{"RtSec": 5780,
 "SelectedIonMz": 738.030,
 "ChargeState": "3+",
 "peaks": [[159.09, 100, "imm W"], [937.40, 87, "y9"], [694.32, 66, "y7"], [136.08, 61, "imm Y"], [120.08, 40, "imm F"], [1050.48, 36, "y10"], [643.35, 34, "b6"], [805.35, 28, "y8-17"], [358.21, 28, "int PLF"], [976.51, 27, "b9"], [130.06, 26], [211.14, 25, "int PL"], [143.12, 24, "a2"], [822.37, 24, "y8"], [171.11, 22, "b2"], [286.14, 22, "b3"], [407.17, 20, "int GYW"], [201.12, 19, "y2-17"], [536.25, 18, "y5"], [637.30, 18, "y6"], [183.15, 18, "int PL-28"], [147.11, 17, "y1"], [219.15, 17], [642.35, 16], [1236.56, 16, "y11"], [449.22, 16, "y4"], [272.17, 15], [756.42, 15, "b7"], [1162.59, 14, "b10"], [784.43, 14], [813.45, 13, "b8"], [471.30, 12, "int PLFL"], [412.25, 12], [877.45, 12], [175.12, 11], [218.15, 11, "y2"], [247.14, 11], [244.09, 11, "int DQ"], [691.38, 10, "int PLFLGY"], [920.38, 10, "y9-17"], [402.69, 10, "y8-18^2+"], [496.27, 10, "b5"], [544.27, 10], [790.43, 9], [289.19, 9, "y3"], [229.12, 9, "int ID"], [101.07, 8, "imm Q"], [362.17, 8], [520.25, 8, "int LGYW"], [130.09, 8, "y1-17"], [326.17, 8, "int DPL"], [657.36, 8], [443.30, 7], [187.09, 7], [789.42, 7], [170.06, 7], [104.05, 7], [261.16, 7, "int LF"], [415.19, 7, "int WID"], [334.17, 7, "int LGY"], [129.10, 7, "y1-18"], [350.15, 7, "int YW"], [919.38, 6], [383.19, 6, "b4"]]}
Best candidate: VADPLFLGYWIDQGTSC(+57.02)AAK [very strong]
Formula: C101H150N24O30S
Calculated mass: 2211.0670 Da
Explained intensity: 82%
Bond coverage: 18 of 19
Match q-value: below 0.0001

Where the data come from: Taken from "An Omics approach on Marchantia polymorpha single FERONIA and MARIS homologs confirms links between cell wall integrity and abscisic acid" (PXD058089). Sample source (organism): Marchantia polymorpha. Peptides were generated by digestion with trypsin. Peptides were fragmented with HCD and the spectra were recorded on Q Exactive Plus.